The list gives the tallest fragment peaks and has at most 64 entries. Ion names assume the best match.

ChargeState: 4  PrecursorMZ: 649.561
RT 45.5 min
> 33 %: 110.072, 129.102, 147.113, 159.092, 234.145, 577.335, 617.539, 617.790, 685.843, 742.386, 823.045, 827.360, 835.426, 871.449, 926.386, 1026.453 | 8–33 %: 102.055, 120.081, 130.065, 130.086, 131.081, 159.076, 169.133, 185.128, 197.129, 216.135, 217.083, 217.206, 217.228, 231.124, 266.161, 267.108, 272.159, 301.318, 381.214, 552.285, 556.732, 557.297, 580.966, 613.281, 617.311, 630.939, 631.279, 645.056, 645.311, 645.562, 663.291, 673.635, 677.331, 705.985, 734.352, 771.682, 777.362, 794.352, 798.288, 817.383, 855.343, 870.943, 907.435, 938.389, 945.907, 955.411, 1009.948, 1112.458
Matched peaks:
147.113 y1
234.145 y2
381.214 y3
577.335 y5
835.426 y7
617.311 y10++
685.843 y11++
742.386 y12++
870.943 y14++
580.966 y14+++
734.352 y18+++
777.362 y19+++
823.045 y20+++
617.539 y20++++
266.161 b2
855.343 b7
926.386 b8
1112.458 b9
556.732 b9++
613.281 b10++
1009.948 b16++
673.635 b16+++
705.985 b17+++
129.102 y1-H2O
130.086 y1-NH3
216.135 y2-H2O
677.331 y11-NH3++
645.056 precursor-H2O++++
645.311 precursor-NH3++++
169.133 PV-CO internal
197.129 PV internal
217.083 ES internal
267.108 HE internal
102.055 imm E
110.072 imm H
120.081 imm F
159.092 imm W
617.790 y20++++ isotope
645.562 precursor-NH3++++ isotope
871.449 y14++ isotope
Top hit: KHEDESEAWLHRQNEEPVFSK - 0.99
Intensity explained: 73%; Backbone bonds with an ion: 14 of 20; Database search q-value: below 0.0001; Protein: A-type potassium channel modulatory protein DPP6 (Dpp6, Q9Z218); Location: 360-380; Measured neutral mass: 2594.215 Da; Order not shown by the fragments: D4-E7, R12-N14

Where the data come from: Species of origin: Mus musculus. The sample: strain: C57BL/10J; extract: SDS lysate, MED FASP LysC and trypsin digest. Cleavage enzyme: trypsin. The spectra come from Q Exactive HF, and fragmentation was by HCD.